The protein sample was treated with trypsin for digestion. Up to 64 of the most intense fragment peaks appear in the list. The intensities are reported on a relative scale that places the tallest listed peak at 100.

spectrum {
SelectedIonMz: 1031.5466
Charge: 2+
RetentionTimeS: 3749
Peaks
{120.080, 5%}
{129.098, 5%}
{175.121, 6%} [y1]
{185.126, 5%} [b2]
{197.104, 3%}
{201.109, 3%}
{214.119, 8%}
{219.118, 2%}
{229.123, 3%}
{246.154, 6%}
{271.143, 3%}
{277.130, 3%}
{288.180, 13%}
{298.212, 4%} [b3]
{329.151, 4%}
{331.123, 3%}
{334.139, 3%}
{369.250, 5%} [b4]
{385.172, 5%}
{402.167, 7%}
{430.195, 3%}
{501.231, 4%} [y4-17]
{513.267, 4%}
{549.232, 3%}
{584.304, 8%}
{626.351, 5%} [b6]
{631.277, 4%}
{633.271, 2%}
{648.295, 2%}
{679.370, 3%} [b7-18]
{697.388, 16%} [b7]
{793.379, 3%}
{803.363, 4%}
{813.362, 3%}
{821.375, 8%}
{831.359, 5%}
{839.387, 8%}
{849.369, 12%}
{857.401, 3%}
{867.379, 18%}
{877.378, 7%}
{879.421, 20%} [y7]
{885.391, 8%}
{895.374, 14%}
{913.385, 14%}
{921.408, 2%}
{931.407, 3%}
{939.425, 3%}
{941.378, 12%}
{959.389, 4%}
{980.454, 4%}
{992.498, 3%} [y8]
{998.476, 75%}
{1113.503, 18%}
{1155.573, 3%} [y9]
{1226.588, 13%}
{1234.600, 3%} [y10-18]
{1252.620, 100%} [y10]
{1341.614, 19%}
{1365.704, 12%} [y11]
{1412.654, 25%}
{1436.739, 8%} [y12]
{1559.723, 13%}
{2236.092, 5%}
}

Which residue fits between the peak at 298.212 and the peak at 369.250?
The match is alanine (A): gap 71.038, residue mass 71.037.

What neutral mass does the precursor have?
By the relation M = (m/z − 1.00728) × 2, M is 2061.079 Da.

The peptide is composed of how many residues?
Residue count: 18.

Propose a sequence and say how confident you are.
ALIAEQAIPYIPTYDDLR, probability 0.99

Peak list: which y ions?
y1, y7, y8, y9, y10, y11 and y12.

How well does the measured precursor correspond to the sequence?
The error is +0.2 ppm relative to the theoretical m/z of 1031.5464.

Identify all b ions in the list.
b2, b3, b4, b6 and b7.

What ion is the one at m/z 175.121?
m/z 175.121 is labelled y1, which refers to the last residue (R), charge 1+.